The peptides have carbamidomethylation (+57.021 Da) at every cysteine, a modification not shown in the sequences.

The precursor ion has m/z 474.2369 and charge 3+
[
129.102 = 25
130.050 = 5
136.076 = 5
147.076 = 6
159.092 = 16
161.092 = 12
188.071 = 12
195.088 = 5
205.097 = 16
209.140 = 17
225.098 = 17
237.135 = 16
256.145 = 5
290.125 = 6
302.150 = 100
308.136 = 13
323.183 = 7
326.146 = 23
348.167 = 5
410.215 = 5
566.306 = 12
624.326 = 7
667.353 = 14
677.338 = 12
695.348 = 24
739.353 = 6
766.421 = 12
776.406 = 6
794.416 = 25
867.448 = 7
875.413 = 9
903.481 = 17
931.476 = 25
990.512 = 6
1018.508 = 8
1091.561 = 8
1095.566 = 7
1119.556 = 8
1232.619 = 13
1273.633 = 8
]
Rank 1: TSHVEKDKGHPW
ID confidence: 0.99
Modifications: none
Monoisotopic mass: 1419.6895 Da
Error: -0.5 ppm
Intensity explained: 54%
Precursor neutral mass: 1419.689 Da
Residues the ladder does not order: T1-S2, V4-E5, K8-H10
Peak labels:
205.097: y1 +W
302.150: y2 +P
624.326: y5 +KGH
739.353: y6 +D
867.448: y7 +K
1095.566: y9 +VE
1232.619: y10 +H
326.146: b3 +TSH
1119.556: b10
308.136: b3-H2O
161.092: a2
1091.561: a10
195.088: internal GH
209.140: internal HV-CO
225.098: internal SH
237.135: internal HV
323.183: internal KGH
159.092: Imm-W

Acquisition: The sample analysed here came from Caenorhabditis elegans. Enzymatic digestion was performed using chymotrypsin.